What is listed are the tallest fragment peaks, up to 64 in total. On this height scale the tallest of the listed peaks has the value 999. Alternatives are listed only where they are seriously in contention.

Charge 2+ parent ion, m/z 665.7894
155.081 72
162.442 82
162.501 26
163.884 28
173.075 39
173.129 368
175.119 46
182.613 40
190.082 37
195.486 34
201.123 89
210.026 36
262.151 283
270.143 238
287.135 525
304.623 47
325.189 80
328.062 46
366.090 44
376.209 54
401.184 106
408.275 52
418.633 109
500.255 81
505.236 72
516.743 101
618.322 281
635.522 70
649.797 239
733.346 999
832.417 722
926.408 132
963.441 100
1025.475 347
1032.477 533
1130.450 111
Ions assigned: 173.129 [a2], 175.119 [y1], 201.123 [b2], 262.151 [y2], 270.143 [b3-H3PO4], 401.184 [b4-H3PO4], 500.255 [b5-H3PO4], 505.236 [y4], 516.743 [y9-H3PO4(2+)], 618.322 [y5], 733.346 [y6], 832.417 [y7], 1032.477 [y9-H3PO4], 1130.450 [y9]
Leading candidate: SLS(ph)MVDLQDSR
Confidence: 0.99
Next best: none found
Precursor mass error: +0.5 ppm
Bonds covered: 7 of 10
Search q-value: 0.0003
Precursor neutral mass: 1329.564 Da

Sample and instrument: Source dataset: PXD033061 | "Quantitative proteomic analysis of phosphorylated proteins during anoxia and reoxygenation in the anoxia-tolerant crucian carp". The sample was taken from Carassius carassius. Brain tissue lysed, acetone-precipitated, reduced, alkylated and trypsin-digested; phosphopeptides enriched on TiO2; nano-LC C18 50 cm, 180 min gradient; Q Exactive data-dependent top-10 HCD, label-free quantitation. Conditions of this sample: material: brain; extract: phosphopeptides (TiO2 enrichment). Digestion of the proteins employed trypsin. For these measurements the instrument was Q Exactive.